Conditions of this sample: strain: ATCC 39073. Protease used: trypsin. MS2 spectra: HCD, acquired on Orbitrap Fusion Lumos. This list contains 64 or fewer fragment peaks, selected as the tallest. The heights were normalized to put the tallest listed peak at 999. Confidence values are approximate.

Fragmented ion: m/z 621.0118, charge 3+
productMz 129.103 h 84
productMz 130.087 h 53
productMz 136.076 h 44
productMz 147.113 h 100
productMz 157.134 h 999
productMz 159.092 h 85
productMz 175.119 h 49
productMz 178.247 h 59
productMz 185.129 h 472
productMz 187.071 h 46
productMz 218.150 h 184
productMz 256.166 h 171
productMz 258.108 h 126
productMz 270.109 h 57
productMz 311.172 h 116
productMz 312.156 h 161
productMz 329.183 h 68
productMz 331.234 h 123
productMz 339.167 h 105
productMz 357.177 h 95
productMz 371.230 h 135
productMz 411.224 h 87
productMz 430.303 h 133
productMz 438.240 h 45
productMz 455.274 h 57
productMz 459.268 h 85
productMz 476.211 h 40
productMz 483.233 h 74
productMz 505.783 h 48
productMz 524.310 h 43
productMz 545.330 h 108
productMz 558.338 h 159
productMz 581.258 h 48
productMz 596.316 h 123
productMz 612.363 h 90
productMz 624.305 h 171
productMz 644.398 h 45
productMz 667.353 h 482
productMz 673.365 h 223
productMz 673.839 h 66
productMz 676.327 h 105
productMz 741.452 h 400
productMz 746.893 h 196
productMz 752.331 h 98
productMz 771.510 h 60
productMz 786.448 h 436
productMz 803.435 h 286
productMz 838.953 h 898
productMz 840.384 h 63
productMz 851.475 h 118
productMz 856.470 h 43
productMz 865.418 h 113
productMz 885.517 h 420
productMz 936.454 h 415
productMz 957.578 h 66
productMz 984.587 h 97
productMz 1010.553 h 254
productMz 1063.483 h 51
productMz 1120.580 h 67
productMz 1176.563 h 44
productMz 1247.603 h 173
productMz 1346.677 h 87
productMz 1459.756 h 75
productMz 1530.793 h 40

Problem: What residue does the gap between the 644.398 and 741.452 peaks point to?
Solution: A residue mass of 97.053, that of proline (P), matches the observed gap of 97.054.

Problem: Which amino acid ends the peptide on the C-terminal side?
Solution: The residue is lysine (K).

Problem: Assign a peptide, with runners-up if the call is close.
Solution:
- ALALNRPDPGDPVDVLAK - almost certain, 99%

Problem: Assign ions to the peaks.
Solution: {"y1": 147.113, "y2": 218.150, "y3": 331.234, "y4": 430.303, "y5": 545.330, "y6": 644.398, "y7": 741.452, "y7^2": 371.230, "y10": 1010.553, "y10^2": 505.783, "y14^2": 746.893, "y15^2": 803.435, "y16^2": 838.953, "b2": 185.129, "b3": 256.166, "b8": 851.475, "b11": 1120.580, "b15": 1530.793, "y1-18": 129.103, "y1-17": 130.087, "a2": 157.134, "int. DPG": 270.109, "int. DPV": 312.156, "int. PVDV": 411.224, "int. ALNR": 455.274, "int. NRPD": 483.233, "int. PVDVL": 524.310, "int. PGDPVD": 581.258}

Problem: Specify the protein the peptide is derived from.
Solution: Nicotinate-nucleotide--dimethylbenzimidazole phosphoribosyltransferase (cobT, Q2RHR6), residues 226 to 243; it is shared, with other genes numbering 2.

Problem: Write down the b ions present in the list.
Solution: b2, b3, b8, b11 and b15.

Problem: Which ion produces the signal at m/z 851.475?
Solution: Ion b8 is the peak at m/z 851.475: the first 8 residues (ALALNRPD), charge 1+.